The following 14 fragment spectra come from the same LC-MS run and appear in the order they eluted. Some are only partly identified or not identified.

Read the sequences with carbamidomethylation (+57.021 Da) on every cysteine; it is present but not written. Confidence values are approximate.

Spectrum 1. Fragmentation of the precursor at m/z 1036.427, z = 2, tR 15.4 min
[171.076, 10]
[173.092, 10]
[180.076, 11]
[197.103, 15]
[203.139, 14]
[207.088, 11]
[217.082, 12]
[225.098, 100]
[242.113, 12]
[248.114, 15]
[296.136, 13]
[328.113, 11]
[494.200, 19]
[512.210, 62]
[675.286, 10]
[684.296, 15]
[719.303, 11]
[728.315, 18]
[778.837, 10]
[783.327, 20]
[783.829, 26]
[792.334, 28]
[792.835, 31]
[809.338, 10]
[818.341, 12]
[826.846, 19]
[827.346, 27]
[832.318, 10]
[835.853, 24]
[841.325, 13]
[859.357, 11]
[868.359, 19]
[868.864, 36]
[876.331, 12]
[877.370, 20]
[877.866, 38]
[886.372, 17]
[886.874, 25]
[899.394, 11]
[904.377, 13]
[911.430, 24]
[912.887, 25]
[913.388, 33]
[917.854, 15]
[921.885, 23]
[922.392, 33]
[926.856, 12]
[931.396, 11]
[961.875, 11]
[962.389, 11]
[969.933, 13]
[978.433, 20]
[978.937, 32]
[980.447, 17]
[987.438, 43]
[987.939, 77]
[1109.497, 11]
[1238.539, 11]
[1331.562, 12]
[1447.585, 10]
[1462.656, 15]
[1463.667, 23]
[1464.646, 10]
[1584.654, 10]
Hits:
1. HSATDKRDS(ph)EEESESTAL (0.95)
2. HSATDKRDSEEES(ph)ESTAL (0.05)
The site of the modification is ambiguous.
Mods: phosphorylation on S9
Elemental formula: C78H127N24O40P
Organism: Mus musculus
Stretches of unproven order: H1-S2, T4-D5, K6-D8, S9-E14, S15-T16, A17-L18
Peak identities, assuming the first: 203.14 -> y2+, 225.10 -> b2+, 296.14 -> b3+, 512.21 -> b5+, 911.43 -> b8+, 841.33 -> b14++, 1462.66 -> y13-H3PO4+, 207.09 -> b2-H2O+, 494.20 -> b5-H2O+, 980.45 -> b9-H3PO4+, 1109.50 -> b10-H3PO4+, 1238.54 -> b11-H3PO4+, 684.30 -> b12-H3PO4++, 792.33 -> b14-H3PO4++, 832.32 -> b14-H2O++, 835.85 -> b15-H3PO4++, 876.33 -> b15-NH3++, 886.37 -> b16-H3PO4++, 926.86 -> b16-NH3++, 921.89 -> b17-H3PO4++, 961.88 -> b17-H2O++, 197.10 -> a2+, 987.44 -> parent-H3PO4++, 792.84 -> b14-H3PO4++ 13C, 886.87 -> b16-H3PO4++ 13C, 922.39 -> b17-H3PO4++ 13C, 987.94 -> parent-H3PO4++ 13C, 1463.67 -> y13-H3PO4+ 13C

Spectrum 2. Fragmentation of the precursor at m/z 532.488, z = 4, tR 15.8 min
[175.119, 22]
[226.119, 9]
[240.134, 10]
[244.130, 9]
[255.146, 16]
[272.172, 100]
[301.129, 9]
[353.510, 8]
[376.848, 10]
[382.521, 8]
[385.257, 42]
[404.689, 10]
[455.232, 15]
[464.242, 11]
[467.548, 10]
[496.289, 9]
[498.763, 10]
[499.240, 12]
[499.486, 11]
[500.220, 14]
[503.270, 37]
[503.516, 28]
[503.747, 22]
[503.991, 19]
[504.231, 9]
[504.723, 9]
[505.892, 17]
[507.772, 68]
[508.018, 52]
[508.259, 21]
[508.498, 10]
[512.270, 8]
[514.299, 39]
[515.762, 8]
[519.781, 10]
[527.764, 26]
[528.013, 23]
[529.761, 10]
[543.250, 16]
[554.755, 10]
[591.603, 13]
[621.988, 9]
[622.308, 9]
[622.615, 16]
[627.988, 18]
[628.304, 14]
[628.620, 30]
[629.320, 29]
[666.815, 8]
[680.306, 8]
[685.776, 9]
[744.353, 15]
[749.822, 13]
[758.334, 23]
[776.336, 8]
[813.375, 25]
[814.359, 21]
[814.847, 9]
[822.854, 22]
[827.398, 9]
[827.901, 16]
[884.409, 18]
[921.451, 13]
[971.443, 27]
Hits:
1. KQGGGDHQIHSAS(ph)DDEIPR (0.95)
2. KQGGGDHQIHS(ph)ASDDEIPR (0.05)
The site of the modification is ambiguous.
Mods: phosphorylation on S13
Elemental formula: C83H132N29O35P
Stretches of unproven order: K1-D6, A12-S13
Peak identities, assuming the first: 175.12 -> y1+, 272.17 -> y2+, 385.26 -> y3+, 514.30 -> y4+, 744.35 -> y6+, 543.25 -> b6+, 680.31 -> b7+, 404.69 -> b8++, 921.45 -> b9+, 529.76 -> b10++, 353.51 -> b10+++, 382.52 -> b11+++, 255.15 -> y2-NH3+, 496.29 -> y4-H2O+, 813.38 -> y7-H3PO4+, 884.41 -> y8-H3PO4+, 971.44 -> y9-H3PO4+, 554.76 -> y10-H3PO4++, 240.13 -> b2-NH3+, 758.33 -> b15-H3PO4++, 822.85 -> b16-H3PO4++

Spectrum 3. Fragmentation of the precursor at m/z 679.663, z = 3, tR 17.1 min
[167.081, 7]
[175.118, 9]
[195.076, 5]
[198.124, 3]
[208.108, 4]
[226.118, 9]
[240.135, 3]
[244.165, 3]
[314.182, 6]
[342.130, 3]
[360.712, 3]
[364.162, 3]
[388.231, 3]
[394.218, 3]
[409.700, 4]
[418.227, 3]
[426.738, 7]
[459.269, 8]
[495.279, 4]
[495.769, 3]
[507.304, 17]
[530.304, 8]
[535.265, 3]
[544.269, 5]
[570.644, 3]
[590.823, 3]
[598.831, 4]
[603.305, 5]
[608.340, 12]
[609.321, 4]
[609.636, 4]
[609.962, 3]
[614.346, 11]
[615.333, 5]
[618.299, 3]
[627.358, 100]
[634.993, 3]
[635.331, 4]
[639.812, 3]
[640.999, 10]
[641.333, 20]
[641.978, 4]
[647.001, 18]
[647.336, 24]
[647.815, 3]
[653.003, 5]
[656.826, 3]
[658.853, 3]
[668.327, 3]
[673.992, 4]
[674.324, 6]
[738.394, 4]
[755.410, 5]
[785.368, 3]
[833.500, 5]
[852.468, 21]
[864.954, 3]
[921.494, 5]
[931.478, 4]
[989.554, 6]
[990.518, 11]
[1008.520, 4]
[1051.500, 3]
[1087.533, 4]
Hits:
1. LPGRT(ph)PTKSS(ph)PQPAAAAAR (0.90)
2. LPGRT(ph)PTKS(ph)SPQPAAAAAR (0.05)
The site of the modification is ambiguous.
Mods: phosphorylation on T5 and phosphorylation on S10
Elemental formula: C80H139N27O31P2
Organism: Mus musculus
Stretches of unproven order: L1-P6, T7-K8, S9-S10
Peak identities, assuming the first: 175.12 -> y1+, 388.23 -> y4+, 459.27 -> y5+, 530.30 -> y6+, 627.36 -> y7+, 314.18 -> y7++, 755.41 -> y8+, 852.47 -> y9+, 426.74 -> y9++, 668.33 -> y13++, 931.48 -> b8+, 738.39 -> y8-NH3+, 418.23 -> y9-NH3++, 921.49 -> y10-H3PO4+, 1008.52 -> y11-H3PO4+, 507.30 -> b5-H3PO4+, 785.37 -> b7-H2O+, 833.50 -> b8-H3PO4+, 1087.53 -> b10-H3PO4+, 544.27 -> b10-H3PO4++, 656.83 -> b12-H3PO4++, 647.00 -> parent-H3PO4+++, 673.99 -> parent-NH3+++, 198.12 -> int PQ-CO, 226.12 -> int PQ, 240.14 -> int PAA, 647.34 -> parent-H3PO4+++ 13C, 674.32 -> parent-NH3+++ 13C

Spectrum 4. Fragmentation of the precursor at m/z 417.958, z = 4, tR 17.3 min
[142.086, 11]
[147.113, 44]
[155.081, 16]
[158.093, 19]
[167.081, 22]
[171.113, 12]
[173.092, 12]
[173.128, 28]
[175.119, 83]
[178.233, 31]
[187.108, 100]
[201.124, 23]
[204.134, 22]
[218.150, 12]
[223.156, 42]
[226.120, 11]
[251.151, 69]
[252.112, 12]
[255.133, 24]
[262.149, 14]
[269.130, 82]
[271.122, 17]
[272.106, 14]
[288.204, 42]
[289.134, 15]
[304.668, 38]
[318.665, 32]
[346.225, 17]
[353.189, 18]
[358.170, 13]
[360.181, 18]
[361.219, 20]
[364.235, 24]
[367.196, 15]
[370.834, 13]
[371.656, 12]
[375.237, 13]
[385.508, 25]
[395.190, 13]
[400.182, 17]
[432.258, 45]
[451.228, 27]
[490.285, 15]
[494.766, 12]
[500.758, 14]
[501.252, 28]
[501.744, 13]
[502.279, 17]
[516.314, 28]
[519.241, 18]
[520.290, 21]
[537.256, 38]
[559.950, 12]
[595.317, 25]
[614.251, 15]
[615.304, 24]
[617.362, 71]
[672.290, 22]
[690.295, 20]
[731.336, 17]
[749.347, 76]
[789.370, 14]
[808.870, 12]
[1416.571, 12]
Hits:
1. EHHAGSAVPSTYAVSR (0.90)
Mods: none
Elemental formula: C71H109N23O24
Organism: Mus musculus
Stretches of unproven order: E1-A7, P9-T11
Peak identities: 175.12 -> y1+, 262.15 -> y2+, 361.22 -> y3+, 432.26 -> y4+, 595.32 -> y5+, 690.30 -> b7+, 789.37 -> b8+, 395.19 -> b8++, 158.09 -> y1-NH3+, 672.29 -> b7-H2O+

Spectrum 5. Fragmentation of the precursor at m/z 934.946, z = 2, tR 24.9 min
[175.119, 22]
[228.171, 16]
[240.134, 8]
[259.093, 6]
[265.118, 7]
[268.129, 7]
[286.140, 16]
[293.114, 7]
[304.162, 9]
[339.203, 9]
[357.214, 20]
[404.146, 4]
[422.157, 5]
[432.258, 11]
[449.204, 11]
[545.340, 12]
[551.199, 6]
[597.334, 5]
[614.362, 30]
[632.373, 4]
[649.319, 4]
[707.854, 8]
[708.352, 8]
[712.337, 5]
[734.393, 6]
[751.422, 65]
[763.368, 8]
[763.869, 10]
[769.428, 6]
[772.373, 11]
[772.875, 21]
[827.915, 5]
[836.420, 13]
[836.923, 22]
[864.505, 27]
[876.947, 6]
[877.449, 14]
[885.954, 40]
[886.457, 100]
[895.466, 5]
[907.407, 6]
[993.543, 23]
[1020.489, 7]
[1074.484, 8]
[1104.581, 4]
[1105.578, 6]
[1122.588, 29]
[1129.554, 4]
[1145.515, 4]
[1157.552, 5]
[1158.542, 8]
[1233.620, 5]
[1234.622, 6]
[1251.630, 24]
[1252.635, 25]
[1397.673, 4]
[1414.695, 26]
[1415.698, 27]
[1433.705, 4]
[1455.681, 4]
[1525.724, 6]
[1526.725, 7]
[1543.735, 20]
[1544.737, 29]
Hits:
1. VKEYEEEIHS(ph)LKER (0.99)
Mods: phosphorylation on S10
Elemental formula: C78H126N21O30P
Organism: Mus musculus
Stretches of unproven order: V1-K2, Y4-E5
Peak identities: 175.12 -> y1+, 304.16 -> y2+, 432.26 -> y3+, 545.34 -> y4+, 712.34 -> y5+, 228.17 -> b2+, 357.21 -> b3+, 649.32 -> b5+, 907.41 -> b7+, 1020.49 -> b8+, 1157.55 -> b9+, 614.36 -> y5-H3PO4+, 751.42 -> y6-H3PO4+, 864.51 -> y7-H3PO4+, 993.54 -> y8-H3PO4+, 1122.59 -> y9-H3PO4+, 1251.63 -> y10-H3PO4+, 1414.70 -> y11-H3PO4+, 707.85 -> y11-H3PO4++, 1543.74 -> y12-H3PO4+, 772.37 -> y12-H3PO4++, 836.42 -> y13-H3PO4++, 339.20 -> b3-H2O+, 1129.55 -> a9+, 885.95 -> parent-H3PO4++, 259.09 -> int EE, 265.12 -> int EY-CO, 293.11 -> int EY, 404.15 -> int EYE-H2O, 422.16 -> int EYE, 551.20 -> int EYEE, 708.35 -> y11-H3PO4++ 13C, 836.92 -> y13-H3PO4++ 13C, 1252.64 -> y10-H3PO4+ 13C, 1415.70 -> y11-H3PO4+ 13C, 1544.74 -> y12-H3PO4+ 13C

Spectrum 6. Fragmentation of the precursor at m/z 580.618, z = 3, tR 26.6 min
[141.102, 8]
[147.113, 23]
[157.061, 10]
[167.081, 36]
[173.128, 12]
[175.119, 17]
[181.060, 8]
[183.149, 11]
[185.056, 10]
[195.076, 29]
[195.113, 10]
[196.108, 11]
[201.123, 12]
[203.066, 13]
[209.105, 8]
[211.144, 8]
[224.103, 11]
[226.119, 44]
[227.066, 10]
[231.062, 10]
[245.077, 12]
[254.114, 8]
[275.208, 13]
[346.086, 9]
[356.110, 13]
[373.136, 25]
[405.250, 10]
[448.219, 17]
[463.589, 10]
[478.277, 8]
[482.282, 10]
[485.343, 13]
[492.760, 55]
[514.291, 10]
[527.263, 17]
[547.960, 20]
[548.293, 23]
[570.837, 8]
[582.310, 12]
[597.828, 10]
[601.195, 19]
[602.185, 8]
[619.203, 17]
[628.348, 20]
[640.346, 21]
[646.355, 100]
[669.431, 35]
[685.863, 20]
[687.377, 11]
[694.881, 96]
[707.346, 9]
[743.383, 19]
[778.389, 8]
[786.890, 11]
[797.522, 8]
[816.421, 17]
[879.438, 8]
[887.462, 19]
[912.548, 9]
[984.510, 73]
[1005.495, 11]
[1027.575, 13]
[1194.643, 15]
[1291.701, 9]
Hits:
1. SS(ph)PPPPLPAEERPGTK (0.60)
2. S(ph)SPPPPLPAEERPGTK (0.40)
The site of the modification is ambiguous.
Organism: Mus musculus
Peak identities, assuming the first: 147.11 -> y1+, 687.38 -> y6+, 816.42 -> y7+, 887.46 -> y8+, 984.51 -> y9+, 492.76 -> y9++, 1194.64 -> y11+, 597.83 -> y11++, 1291.70 -> y12+, 646.36 -> y12++, 694.88 -> y13++, 463.59 -> y13+++, 157.06 -> b2-H3PO4+, 254.11 -> b3-H3PO4+, 448.22 -> b5-H3PO4+, 547.96 -> parent-H3PO4+++, 183.15 -> int PL-CO, 195.11 -> int PP, 211.14 -> int PL, 405.25 -> int PPPL, 548.29 -> parent-H3PO4+++ 13C

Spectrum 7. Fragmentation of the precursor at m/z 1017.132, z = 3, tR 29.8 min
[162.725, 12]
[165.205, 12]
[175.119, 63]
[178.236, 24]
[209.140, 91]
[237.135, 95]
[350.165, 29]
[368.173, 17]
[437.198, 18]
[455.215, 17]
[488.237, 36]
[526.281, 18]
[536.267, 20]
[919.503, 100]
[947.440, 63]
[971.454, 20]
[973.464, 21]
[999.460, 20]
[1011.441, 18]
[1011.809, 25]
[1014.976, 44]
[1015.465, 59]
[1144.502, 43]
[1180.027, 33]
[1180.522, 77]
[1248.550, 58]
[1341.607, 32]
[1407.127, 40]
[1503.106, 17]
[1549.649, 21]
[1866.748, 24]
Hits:
1. HVMSVHASGDASHTARDEVDAAESTPTDR (0.90)
Mods: none
Elemental formula: C122H193N41O49S
Organism: Mus musculus
Stretches of unproven order: H1-V2, S8-D10, A11-D20, A21-T25, P26-D28
Peak identities: 175.12 -> y1+, 488.24 -> y4+, 947.44 -> y9+, 1014.98 -> y19++, 1144.50 -> y22++, 1180.03 -> y23++, 1248.55 -> y24++, 1341.61 -> y26++, 1407.13 -> y27++, 237.14 -> b2+, 368.17 -> b3+, 455.22 -> b4+, 350.17 -> b3-H2O+, 437.20 -> b4-H2O+, 536.27 -> b5-H2O+, 209.14 -> a2+, 1011.44 -> parent-NH3+++, 1180.52 -> y23++ 13C

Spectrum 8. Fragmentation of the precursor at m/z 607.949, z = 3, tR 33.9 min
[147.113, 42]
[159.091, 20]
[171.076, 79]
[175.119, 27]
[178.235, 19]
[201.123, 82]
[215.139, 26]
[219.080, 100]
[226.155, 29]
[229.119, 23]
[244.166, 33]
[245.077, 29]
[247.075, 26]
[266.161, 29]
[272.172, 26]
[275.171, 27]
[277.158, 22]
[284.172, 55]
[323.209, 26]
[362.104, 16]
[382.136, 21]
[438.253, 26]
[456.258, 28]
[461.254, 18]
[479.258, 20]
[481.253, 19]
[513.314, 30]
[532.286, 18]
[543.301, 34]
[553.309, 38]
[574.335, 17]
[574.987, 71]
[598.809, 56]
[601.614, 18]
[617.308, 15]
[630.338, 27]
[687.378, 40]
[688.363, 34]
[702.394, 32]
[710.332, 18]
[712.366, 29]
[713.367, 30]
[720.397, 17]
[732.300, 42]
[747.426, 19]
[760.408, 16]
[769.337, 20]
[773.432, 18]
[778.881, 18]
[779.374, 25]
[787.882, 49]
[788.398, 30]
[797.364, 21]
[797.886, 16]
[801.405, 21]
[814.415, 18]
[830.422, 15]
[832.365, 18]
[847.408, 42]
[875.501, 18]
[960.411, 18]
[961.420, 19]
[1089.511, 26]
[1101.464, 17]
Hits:
1. DLSSSSGLGLHDSSSNMK (0.60)
2. something else (0.40)
Peak identities: 147.11 -> y1+, 710.33 -> y14++, 797.36 -> y16++, 229.12 -> b2+, 201.12 -> a2+
Likely also present: EIVHIQAGQCGNQIGAK, 3+, precursor 608.31. Ions: 275.17 -> y3+, 479.26 -> b4+, 687.38 -> y7+, 847.41 -> y8+

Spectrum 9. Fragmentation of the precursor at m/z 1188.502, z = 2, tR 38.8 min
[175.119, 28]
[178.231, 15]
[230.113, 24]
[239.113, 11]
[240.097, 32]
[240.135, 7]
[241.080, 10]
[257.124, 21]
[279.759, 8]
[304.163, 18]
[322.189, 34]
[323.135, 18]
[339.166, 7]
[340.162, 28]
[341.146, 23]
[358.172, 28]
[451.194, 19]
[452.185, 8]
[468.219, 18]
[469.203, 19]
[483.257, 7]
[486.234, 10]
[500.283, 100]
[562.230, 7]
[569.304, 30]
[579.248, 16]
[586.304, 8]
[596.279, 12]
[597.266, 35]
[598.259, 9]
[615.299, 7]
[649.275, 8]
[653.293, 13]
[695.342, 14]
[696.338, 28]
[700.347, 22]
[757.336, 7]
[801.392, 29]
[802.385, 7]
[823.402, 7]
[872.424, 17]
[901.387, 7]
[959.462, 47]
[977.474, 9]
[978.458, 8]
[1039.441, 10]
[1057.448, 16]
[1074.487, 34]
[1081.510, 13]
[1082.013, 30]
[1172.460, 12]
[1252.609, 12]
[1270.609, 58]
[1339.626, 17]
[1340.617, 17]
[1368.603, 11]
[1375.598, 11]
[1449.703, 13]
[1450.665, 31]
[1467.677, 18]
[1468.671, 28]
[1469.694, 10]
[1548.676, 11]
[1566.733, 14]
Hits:
1. QQTQQVQS(ph)PVDSATMS(ph)PVER (0.99)
Mods: phosphorylation on S8 and phosphorylation on S16
Elemental formula: C90H152N28O41P2S
Organism: Mus musculus
Stretches of unproven order: Q5-S8, P9-V10, S12-S16, P17-V18
Peak identities: 175.12 -> y1+, 304.16 -> y2+, 500.28 -> y4+, 1057.45 -> y9+, 1172.46 -> y10+, 1368.60 -> y12+, 257.12 -> b2+, 358.17 -> b3+, 486.23 -> b4+, 483.26 -> y4-NH3+, 569.30 -> y5-H3PO4+, 649.28 -> y5-H2O+, 700.35 -> y6-H3PO4+, 801.39 -> y7-H3PO4+, 872.42 -> y8-H3PO4+, 959.46 -> y9-H3PO4+, 1039.44 -> y9-H2O+, 1074.49 -> y10-H3PO4+, 1270.61 -> y12-H3PO4+, 239.11 -> b2-H2O+, 240.10 -> b2-NH3+, 340.16 -> b3-H2O+, 341.15 -> b3-NH3+, 468.22 -> b4-H2O+, 469.20 -> b4-NH3+, 596.28 -> b5-H2O+, 597.27 -> b5-NH3+, 695.34 -> b6-H2O+, 696.34 -> b6-NH3+, 823.40 -> b7-H2O+, 230.11 -> int QT

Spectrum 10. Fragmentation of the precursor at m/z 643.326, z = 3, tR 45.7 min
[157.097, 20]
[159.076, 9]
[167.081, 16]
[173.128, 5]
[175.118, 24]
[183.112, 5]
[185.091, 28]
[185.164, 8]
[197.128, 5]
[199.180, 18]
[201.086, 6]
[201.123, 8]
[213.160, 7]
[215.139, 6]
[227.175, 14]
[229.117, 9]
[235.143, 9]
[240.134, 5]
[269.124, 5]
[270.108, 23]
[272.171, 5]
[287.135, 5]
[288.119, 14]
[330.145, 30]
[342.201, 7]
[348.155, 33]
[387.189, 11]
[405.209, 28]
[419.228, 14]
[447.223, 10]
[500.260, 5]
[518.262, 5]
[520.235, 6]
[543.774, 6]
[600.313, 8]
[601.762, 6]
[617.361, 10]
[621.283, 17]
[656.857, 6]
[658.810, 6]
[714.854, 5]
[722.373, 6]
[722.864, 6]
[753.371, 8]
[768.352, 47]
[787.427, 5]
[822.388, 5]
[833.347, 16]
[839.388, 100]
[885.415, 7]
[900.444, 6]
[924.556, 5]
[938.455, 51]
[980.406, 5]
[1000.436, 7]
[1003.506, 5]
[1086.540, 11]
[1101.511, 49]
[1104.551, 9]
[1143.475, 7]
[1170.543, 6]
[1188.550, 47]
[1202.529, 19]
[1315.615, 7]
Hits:
1. GTEVIIITTDTS(ph)PSGTKK (0.70)
2. GTEVIIITTDT(ph)SPSGTKK (0.15)
3. something else (0.15)
The site of the modification is ambiguous.
Organism: Mus musculus
Peak identities, assuming the first: 617.36 -> y6+, 885.42 -> y8+, 1000.44 -> y9+, 1202.53 -> y11+, 601.76 -> y11++, 1315.62 -> y12+, 714.85 -> y13++, 159.08 -> b2+, 288.12 -> b3+, 387.19 -> b4+, 787.43 -> y8-H3PO4+, 1003.51 -> y10-H3PO4+, 1104.55 -> y11-H3PO4+, 270.11 -> b3-H2O+

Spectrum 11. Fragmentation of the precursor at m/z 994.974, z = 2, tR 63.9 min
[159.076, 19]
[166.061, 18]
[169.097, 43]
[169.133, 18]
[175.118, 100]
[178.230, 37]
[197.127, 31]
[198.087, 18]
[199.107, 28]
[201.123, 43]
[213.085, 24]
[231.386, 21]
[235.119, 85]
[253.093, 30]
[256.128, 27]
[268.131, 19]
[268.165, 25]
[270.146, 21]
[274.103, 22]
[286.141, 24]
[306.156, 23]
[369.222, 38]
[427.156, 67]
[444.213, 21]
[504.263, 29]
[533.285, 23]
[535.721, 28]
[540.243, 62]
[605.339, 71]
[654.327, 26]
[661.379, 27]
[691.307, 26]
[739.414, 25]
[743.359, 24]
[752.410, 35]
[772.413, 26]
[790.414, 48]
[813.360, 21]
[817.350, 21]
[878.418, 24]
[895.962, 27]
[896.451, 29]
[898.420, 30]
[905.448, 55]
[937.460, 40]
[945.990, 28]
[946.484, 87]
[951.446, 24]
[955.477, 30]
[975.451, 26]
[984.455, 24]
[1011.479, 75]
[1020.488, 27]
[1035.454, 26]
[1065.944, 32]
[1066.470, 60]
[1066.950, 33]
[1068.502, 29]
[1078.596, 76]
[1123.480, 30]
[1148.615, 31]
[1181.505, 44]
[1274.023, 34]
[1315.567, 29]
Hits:
1. TPSSEEIS(ph)PTKFPGLYR (0.65)
2. TPSS(ph)EEISPTKFPGLYR (0.15)
3. TPS(ph)SEEISPTKFPGLYR (0.05)
4. something else (0.15)
The site of the modification is ambiguous.
Organism: Mus musculus
Peak identities, assuming the first: 175.12 -> y1+, 605.34 -> y5+, 752.41 -> y6+, 1078.60 -> y9+, 199.11 -> b2+, 286.14 -> b3+, 268.13 -> b3-H2O+, 813.36 -> b8-H3PO4+, 945.99 -> parent-H3PO4++, 268.17 -> int PGL

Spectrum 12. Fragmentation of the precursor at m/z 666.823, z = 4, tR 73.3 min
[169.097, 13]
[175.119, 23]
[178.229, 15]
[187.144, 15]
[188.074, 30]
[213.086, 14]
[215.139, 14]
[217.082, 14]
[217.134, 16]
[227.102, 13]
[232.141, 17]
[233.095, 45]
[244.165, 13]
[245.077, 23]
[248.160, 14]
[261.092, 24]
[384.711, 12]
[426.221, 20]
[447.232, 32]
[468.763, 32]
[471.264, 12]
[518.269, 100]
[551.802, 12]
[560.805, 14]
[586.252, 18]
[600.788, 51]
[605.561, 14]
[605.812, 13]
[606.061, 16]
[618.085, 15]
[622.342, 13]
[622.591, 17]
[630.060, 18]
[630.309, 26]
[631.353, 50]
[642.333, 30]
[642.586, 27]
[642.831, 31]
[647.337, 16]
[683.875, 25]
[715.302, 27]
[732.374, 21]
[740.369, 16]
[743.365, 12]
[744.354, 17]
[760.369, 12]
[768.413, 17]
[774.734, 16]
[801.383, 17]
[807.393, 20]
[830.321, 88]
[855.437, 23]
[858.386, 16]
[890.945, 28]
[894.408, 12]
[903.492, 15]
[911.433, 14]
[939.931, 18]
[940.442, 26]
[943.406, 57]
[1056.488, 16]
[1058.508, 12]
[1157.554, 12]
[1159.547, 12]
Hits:
1. FPAAARPRS(ph)PS(ph)PISTLSHLAGSAGR (0.85)
2. something else (0.15)
Mods: phosphorylation on S9 and phosphorylation on S11
Elemental formula: C109H180N36O38P2
Organism: Mus musculus
Stretches of unproven order: A3-S11, P12-L16, G21-A23
Peak identities: 175.12 -> y1+, 232.14 -> y2+, 447.23 -> y5+, 518.27 -> y6+, 631.35 -> y7+, 768.41 -> y8+, 384.71 -> y8++, 855.44 -> y9+, 683.88 -> y14++, 807.39 -> y23+++, 630.06 -> y24++++, 468.76 -> b9-H3PO4++, 600.79 -> b11-H3PO4++, 939.93 -> b17-H2O++, 217.13 -> a2+, 642.33 -> parent-H3PO4++++, 630.31 -> y24++++ 13C, 642.59 -> parent-H3PO4++++ 13C, 642.83 -> parent-H3PO4++++ 13C2
Likely also present: MEDEEELAHQYETIIDECGHGR, 4+, precursor 666.04. Ions: 261.09 -> b2+, 426.22 -> y4+, 586.25 -> y5+, 830.32 -> y7+, 943.41 -> y8+, 1056.49 -> y9+

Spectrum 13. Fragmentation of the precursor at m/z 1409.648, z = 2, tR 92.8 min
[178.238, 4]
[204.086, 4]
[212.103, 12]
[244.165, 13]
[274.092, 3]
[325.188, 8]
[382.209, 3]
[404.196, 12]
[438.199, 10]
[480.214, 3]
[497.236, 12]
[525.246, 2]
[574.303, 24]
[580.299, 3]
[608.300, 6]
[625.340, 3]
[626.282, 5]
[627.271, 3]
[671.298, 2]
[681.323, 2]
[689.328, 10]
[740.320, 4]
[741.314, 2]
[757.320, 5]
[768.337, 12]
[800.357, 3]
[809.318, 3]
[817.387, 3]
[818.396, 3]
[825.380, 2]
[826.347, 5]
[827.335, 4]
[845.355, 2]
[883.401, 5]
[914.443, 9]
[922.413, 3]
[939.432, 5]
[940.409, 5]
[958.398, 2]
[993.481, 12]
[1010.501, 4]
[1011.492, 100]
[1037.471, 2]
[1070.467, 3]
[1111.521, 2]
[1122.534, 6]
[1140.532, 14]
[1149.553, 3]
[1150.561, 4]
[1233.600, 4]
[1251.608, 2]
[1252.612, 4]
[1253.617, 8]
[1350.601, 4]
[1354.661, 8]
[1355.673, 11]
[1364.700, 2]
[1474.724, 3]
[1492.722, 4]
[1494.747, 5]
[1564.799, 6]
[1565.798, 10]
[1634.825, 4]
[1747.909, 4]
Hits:
1. SMPNLGDEMLS(ph)PITLEPPQNGLCPK (0.60)
2. S(ph)MPNLGDEMLSPITLEPPQNGLCPK (0.20)
3. SMPNLGDEMLSPIT(ph)LEPPQNGLCPK (0.10)
The site of the modification is ambiguous.
Organism: Mus musculus
Peak identities, assuming the first: 244.17 -> y2+, 404.20 -> y3+, 574.30 -> y5+, 1010.50 -> y9+, 1252.61 -> y11+, 993.48 -> y9-NH3+, 1122.53 -> y10-NH3+, 1251.61 -> y23-H3PO4++, 525.25 -> b5-H2O+, 826.35 -> b8-H2O+, 827.34 -> b8-NH3+, 1070.47 -> b10-H2O+, 325.19 -> int PNL, 382.21 -> int PNLG, 497.24 -> int PNLGD

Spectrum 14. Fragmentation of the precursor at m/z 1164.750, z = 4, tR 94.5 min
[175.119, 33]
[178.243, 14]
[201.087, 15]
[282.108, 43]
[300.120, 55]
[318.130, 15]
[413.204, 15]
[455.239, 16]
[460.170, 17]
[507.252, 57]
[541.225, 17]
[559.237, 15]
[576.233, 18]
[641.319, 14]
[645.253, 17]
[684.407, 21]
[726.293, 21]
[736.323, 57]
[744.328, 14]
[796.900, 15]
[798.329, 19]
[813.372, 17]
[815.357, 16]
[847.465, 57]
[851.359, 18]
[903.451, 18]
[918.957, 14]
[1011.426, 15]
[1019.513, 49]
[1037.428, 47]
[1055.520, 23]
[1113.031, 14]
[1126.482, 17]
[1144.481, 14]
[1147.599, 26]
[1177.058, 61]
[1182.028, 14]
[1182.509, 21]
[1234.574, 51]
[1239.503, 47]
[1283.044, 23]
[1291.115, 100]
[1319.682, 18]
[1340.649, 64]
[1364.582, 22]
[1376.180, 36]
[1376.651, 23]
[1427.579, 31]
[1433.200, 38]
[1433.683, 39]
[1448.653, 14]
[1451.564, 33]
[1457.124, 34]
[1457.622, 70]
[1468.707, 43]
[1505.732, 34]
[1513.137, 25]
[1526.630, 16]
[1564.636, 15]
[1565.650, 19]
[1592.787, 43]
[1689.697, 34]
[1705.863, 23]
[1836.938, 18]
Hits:
1. (ac)-SSTLS(ph)PTDFDSLEIQGQYSDINNRWDLPDSDWDNDSSSAR (0.65)
2. (ac)-SSTLSPTDFDS(ph)LEIQGQYSDINNRWDLPDSDWDNDSSSAR (0.10)
3. (ac)-SSTLSPT(ph)DFDSLEIQGQYSDINNRWDLPDSDWDNDSSSAR (0.10)
4. something else (0.15)
The site of the modification is ambiguous.
Organism: Mus musculus
Peak identities, assuming the first: 175.12 -> y1+, 507.25 -> y5+, 736.32 -> y7+, 851.36 -> y8+, 1037.43 -> y9+, 1239.50 -> y11+, 1451.56 -> y13+, 726.29 -> y13++, 1564.64 -> y14+, 1011.43 -> y17++, 1182.03 -> y20++, 1283.04 -> y22++, 1364.58 -> y23++, 1457.12 -> y25++, 318.13 -> b3+, 300.12 -> b3-H2O+, 413.20 -> b4-H2O+, 813.37 -> b8-H3PO4+, 576.23 -> int PTDFD, 1457.62 -> y25++ 13C, 1565.65 -> y14+ 13C

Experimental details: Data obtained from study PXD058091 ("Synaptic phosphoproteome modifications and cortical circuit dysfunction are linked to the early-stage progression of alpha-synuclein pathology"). Sample organism: Mus musculus. Sample details: strain: C57; material: sensorimotor cortex homogenate; treatment: alpha-synuclein preformed fibrils; time: 3 months post-injection; extract: phosphopeptide enrichment (PolyMAC). The enzyme used for digestion was trypsin. Fragment spectra were generated by HCD and measured on Orbitrap Fusion Lumos.